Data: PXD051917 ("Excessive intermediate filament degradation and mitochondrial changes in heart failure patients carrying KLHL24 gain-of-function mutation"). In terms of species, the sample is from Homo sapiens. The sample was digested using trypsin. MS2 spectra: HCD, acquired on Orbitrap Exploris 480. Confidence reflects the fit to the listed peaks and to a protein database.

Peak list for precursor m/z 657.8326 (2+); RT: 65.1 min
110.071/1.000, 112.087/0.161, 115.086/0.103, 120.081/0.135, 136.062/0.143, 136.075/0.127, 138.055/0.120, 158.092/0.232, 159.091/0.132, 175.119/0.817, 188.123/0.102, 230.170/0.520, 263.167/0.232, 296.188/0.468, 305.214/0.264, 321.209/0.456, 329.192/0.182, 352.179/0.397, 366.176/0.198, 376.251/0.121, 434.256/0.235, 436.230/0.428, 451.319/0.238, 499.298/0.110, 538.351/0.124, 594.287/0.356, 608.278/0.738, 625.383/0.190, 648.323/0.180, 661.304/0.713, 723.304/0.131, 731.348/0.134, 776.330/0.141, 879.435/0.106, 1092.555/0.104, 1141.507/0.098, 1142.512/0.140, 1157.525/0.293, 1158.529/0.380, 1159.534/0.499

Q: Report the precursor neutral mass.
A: Multiplying (m/z − 1.00728) by 2 gives a neutral mass of 1313.651 Da.

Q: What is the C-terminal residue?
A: Arginine, written R.

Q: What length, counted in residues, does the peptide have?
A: 9 residues.

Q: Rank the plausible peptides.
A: [TMTpro]-SSLN[Deamidated]GDNFR, 0.99

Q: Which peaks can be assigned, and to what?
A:
mz,ion
112.087,imm. R-NH3
120.081,imm. F
158.092,y1-NH3
175.119,y1
305.214,whole tag
436.230,y3
608.278,y5
723.304,y6
879.435,b6